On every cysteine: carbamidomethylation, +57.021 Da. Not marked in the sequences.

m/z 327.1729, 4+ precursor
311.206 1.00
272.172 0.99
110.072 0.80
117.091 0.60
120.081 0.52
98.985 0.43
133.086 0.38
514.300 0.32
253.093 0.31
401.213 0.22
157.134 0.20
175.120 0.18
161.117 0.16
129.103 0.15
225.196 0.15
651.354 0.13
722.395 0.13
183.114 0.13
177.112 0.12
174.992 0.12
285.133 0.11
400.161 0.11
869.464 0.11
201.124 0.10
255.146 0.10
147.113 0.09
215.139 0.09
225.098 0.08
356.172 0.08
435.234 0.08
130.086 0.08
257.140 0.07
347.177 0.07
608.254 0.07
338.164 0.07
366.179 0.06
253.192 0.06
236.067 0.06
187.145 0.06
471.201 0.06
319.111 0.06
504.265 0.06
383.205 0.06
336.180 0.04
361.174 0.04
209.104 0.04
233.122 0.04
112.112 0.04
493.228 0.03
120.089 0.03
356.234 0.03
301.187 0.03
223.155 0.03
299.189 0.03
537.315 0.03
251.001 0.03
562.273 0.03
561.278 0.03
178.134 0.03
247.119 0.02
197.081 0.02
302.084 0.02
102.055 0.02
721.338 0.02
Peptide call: ALDHFAHLEPR (99%)
Modified residues: none
Calculated mass: 1304.6626 Da
Error: -0.1 ppm
Explained intensity: 52%
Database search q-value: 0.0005
Protein: ATP-dependent protease subunit HslV (hslV, O25253)
Position in protein: 144-154
Measured neutral mass: 1304.662 Da
Assignments: y2 at 272.172, imm. H at 110.072, imm. F at 120.081, y4 at 514.300, int(DH) at 253.093, y3 at 401.213, a2 at 157.134, y1 at 175.120, y5 at 651.354, y6 at 722.395, int(HF) at 285.133, int(DHF) at 400.161, y7 at 869.464, y2-NH3 at 255.146, int(DH-CO) at 225.098, int(HFA) at 356.172, y7^2 at 435.234, int(HF-CO) at 257.140, int(LDH) at 366.179, int(DHFA) at 471.201, y3-H2O at 383.205, y8^3 at 336.180, int(AH) at 209.104, int(HFAH) at 493.228, y9^2 at 561.278, imm. E at 102.055

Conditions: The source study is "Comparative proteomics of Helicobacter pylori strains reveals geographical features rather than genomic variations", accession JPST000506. The protein sample was treated with trypsin for digestion.